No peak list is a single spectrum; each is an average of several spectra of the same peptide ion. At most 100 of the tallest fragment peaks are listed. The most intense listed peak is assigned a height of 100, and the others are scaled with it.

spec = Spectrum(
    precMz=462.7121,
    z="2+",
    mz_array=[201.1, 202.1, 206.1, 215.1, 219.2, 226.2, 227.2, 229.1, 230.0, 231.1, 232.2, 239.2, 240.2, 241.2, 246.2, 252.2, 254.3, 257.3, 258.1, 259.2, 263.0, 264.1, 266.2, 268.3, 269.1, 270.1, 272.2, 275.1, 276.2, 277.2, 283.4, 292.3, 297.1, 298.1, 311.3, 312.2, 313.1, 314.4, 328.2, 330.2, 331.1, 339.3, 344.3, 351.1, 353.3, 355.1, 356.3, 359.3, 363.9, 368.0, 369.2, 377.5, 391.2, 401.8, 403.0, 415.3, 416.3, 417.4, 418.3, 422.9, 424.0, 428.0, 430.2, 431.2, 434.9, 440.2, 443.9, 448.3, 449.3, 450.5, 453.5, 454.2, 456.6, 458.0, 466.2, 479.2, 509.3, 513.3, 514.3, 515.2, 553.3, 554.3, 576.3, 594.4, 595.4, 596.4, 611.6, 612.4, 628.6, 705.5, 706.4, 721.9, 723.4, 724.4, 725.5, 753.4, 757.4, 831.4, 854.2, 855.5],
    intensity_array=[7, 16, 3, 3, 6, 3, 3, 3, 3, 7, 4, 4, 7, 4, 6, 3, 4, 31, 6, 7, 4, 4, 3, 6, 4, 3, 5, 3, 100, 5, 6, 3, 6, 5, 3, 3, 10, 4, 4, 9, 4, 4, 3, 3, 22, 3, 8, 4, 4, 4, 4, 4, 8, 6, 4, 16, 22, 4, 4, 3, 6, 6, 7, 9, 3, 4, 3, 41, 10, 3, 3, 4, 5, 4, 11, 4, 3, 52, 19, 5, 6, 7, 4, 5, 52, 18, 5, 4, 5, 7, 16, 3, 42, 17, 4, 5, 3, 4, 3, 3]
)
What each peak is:
ion	m/z
b2	202.1
y2-17	259.2
y2	276.2
b3-17	313.1
b3	330.2
y6-18^2	353.3
y3	391.2
y4-18	430.2
y4-17	431.2
y4	448.3
y4 13C	449.3
y5	595.4
y5 13C	596.4
y6-17	706.4
y6	723.4
y6 13C	724.4
Sequences that fit: {"SNQFGDTR": "confident"}
Modified residues: none | Molecular formula: C37H57N13O15 | Calculated monoisotopic mass: 923.4097 Da | Intensity explained: 44% | Backbone bonds with an ion: 5 of 7 | Organism: Escherichia coli | Order not fixed by the main ion series: S1-N2, T7-R8

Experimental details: The sample material stems from Escherichia coli. Fragmentation was carried out by HCD. Fragment tolerance: 0.5 m/z.